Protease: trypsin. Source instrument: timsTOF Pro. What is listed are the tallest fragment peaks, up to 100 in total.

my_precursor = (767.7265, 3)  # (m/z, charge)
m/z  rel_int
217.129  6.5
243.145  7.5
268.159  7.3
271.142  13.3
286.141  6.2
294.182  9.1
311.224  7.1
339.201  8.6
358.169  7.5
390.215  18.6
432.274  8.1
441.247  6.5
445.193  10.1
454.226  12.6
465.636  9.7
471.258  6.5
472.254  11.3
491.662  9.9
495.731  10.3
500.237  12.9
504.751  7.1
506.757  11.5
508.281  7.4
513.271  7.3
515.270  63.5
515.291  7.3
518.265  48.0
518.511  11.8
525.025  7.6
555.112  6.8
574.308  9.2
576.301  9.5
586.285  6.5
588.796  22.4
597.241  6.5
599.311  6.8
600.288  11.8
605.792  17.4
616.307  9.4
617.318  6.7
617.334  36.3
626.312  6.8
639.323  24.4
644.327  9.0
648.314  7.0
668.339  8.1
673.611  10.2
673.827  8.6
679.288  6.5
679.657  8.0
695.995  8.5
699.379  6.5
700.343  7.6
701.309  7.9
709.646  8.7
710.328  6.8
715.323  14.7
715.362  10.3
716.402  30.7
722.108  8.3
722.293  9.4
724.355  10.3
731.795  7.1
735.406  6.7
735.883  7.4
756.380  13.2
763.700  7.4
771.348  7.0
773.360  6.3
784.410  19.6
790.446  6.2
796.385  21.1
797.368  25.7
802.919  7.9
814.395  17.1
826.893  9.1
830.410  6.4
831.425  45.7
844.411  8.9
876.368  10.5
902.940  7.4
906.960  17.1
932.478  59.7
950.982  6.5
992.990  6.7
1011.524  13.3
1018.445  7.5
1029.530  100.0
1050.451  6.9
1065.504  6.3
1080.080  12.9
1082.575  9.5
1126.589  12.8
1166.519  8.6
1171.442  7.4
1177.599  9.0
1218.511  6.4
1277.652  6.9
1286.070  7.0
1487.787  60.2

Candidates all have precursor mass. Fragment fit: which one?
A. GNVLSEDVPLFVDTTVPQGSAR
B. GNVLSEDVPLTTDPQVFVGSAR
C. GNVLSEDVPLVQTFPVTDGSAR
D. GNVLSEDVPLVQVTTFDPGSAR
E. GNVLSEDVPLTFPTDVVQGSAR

GNVLSEDVPLTFPTDVVQGSAR, labeled E. Matches among the b and y ions: 10 for A, 11 for B, 9 for C, 9 for D and 17 for E.

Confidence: almost certain
Labelled peaks: 243.15 a3; 271.14 b3; 390.22 y4; 445.19 internal LSED; 454.23 b5-NH3; 471.26 b5; 506.76 y10-NH3(2+); 515.27 y10(2+); 518.27 y5; 588.80 y11(2+); 600.29 b6; 617.33 y6; 639.32 y12(2+); 699.38 y7-NH3; 715.32 b7; 716.40 y7; 735.88 y14-NH3(2+); 796.39 b8-H2O; 797.37 b8-NH3; 814.40 b8; 831.43 y8; 906.96 y17-H2O(2+); 932.48 y9; 950.98 y18-NH3(2+); 1011.52 y10-H2O; 1029.53 y10; 1277.65 y12; 1487.79 y14